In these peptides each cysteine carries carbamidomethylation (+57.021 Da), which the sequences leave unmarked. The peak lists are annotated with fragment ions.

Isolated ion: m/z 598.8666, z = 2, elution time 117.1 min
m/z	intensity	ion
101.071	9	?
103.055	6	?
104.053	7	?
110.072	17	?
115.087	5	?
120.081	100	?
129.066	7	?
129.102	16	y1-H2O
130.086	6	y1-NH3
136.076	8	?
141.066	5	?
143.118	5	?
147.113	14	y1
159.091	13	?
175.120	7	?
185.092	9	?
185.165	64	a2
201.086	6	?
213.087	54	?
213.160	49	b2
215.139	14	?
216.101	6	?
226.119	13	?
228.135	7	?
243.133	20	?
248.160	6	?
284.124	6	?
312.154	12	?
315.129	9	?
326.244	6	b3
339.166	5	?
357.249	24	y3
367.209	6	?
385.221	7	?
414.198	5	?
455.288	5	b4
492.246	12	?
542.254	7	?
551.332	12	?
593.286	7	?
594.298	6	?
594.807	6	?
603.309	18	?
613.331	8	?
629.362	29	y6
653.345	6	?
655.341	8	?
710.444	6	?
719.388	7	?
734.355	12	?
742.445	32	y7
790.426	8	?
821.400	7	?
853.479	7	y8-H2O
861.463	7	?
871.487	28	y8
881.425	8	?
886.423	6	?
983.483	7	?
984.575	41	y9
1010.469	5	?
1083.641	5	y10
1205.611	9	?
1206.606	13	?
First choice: IVIELGTNPLK
Assignment confidence: high
Competing matches: -
Monoisotopic mass: 1195.7176 Da; Matched intensity: 37%; Neutral mass: 1195.719 Da; Specificity: one end was not made by the enzyme

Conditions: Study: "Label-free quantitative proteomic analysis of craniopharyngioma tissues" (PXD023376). Sample origin: Homo sapiens. Conditions of this sample: material: tumor tissue; clinical group: papillary craniopharyngioma. The proteins were cleaved with trypsin. Note that the data were acquired on Q Exactive Plus with HCD fragmentation.